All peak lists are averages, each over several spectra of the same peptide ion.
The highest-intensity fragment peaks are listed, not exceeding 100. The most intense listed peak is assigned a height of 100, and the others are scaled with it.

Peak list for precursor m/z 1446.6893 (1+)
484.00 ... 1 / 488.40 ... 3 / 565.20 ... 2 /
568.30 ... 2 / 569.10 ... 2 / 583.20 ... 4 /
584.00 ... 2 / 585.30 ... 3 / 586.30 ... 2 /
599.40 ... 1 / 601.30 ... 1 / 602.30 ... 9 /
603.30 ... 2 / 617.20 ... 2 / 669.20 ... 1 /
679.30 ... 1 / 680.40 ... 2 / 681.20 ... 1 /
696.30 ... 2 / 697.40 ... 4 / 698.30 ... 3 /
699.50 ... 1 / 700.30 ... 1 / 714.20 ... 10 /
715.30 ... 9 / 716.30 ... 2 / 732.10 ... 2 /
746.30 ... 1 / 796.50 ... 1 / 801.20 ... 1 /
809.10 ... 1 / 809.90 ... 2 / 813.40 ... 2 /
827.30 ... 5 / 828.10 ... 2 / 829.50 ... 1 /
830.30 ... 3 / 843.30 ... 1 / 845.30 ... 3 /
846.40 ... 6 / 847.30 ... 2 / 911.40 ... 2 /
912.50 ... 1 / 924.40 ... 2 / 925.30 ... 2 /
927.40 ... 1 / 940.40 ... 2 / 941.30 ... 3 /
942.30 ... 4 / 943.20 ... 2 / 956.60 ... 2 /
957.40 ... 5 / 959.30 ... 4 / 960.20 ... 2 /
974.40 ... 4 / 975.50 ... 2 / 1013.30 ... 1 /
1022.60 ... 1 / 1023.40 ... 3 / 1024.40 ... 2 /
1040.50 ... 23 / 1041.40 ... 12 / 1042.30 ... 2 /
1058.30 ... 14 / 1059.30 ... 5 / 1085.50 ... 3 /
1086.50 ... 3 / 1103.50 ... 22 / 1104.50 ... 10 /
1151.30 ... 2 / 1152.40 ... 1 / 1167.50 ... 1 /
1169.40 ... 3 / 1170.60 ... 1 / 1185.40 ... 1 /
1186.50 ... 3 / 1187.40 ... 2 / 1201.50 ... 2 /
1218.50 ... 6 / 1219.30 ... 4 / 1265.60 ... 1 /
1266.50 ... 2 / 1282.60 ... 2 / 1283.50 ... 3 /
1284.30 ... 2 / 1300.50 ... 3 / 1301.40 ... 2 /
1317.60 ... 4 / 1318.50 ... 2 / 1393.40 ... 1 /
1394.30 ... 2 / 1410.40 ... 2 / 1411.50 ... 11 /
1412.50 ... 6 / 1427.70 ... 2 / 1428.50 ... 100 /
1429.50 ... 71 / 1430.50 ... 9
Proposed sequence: EVDEQMLNVQNK
Confidence: secure, 99%
Modified residues: none
Monoisotopic mass: 1445.6820 Da
Identified fragments: 602.30 (y5), 603.30 (y5 M+1), 714.20 (b6-H2O), 827.30 (b7-H2O), 846.40 (y7), 847.30 (y7 M+1), 941.30 (b8-H2O), 974.40 (y8), 975.50 (y8 M+1), 1040.50 (b9-H2O), 1041.40 (b9-H2O M+1), 1058.30 (b9), 1059.30 (b9 M+1), 1103.50 (y9), 1104.50 (y9 M+1), 1218.50 (y10), 1219.30 (y10 M+1), 1317.60 (y11), 1318.50 (y11 M+1), 1428.50 (precursor-H2O)

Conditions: Sample organism: Rattus norvegicus. Fragmented using CID. Fragment m/z values are accurate only to about 0.5.